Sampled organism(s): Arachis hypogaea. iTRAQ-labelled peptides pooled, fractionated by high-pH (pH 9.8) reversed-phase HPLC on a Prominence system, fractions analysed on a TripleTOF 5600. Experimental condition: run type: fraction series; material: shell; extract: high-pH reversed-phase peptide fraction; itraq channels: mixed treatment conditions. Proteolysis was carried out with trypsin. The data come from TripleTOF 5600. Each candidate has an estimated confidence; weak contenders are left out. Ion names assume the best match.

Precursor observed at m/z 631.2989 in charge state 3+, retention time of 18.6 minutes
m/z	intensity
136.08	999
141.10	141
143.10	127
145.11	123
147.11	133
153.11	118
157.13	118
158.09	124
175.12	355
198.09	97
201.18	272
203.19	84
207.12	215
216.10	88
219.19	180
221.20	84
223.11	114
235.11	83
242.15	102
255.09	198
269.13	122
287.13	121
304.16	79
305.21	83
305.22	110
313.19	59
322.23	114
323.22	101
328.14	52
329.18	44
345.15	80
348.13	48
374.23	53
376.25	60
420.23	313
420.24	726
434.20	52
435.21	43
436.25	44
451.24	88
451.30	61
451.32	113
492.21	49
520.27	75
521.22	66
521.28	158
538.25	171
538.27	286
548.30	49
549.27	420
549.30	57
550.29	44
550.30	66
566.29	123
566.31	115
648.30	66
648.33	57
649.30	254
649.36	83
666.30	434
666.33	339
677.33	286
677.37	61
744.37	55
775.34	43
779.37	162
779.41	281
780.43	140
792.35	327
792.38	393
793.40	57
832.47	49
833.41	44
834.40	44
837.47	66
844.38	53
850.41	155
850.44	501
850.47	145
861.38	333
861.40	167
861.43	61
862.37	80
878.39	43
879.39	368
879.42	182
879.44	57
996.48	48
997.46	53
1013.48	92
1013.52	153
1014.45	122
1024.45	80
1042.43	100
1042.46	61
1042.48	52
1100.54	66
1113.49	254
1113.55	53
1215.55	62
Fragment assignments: y1 at 175.12, y2 at 304.16, y3 at 451.24, y4 at 538.27, y5 at 666.33, y6 at 779.41, y7 at 850.44, y8 at 1013.52, y9 at 1100.54, y10 at 1215.55, b1 at 420.24, b2 at 549.27, b3 at 677.33, b4 at 792.38, b5 at 879.39, b6 at 1042.46, b7 at 1113.49, y1-NH3 at 158.09, y2-NH3 at 287.13, y3-NH3 at 434.20, y5-H2O at 648.30, y5-NH3 at 649.30, y7-NH3 at 833.41, y8-NH3 at 996.48, b4-NH3 at 775.34, b5-H2O at 861.38, b5-NH3 at 862.37, b6-H2O at 1024.45, a2 at 521.28, internal QS at 216.10, internal YA at 235.11, internal IQS at 329.18, internal QSFE at 492.21, imm(Y) at 136.08
What it could be:
  (+304.21)-DEQDSYAIQSFER: 0.99
PTMs: an iTRAQ 8-plex tag on the N-terminus | Elemental formula: C74[13C]7H122N21[15N]O30 | Calculated mass: 1890.8902 Da | Error: -8.1 ppm | Bond coverage: 12 of 12 | Observed mass: 1890.875 Da